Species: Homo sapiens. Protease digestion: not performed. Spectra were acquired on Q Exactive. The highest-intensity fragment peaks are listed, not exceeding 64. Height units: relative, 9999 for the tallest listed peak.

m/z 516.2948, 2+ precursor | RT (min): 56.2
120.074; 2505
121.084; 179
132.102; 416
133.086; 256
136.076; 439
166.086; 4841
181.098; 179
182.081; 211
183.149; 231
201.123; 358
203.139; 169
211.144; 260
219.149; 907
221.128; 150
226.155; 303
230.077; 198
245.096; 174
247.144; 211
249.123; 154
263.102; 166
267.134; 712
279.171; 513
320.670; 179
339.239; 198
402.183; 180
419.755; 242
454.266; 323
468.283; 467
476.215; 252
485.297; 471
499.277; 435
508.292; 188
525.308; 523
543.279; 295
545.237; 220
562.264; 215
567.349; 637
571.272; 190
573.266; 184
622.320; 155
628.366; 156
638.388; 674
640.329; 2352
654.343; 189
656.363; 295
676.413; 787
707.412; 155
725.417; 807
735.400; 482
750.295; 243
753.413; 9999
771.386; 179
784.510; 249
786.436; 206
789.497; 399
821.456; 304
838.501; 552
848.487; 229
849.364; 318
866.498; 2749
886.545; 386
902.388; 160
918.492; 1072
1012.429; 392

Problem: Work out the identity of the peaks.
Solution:
- y1, 166.086
- y2, 279.171
- y8, 918.492
- b2, 211.144
- b3, 339.239
- b4, 468.283
- b5, 567.349
- b6, 638.388
- b7, 753.413
- b8, 866.498
- b7-H2O, 735.400
- b8-H2O, 848.487
- a2, 183.149
- a7, 725.417
- a8, 838.501
- internal-PK, 226.155
- internal-PKEV, 454.266
- internal-PKEVAD, 640.329

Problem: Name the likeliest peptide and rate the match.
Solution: IPKEVADIF (very strong, 99%)

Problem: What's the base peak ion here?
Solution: Peak at m/z 753.413, assigned b7: the first 7 residues (IPKEVAD), charge 1+.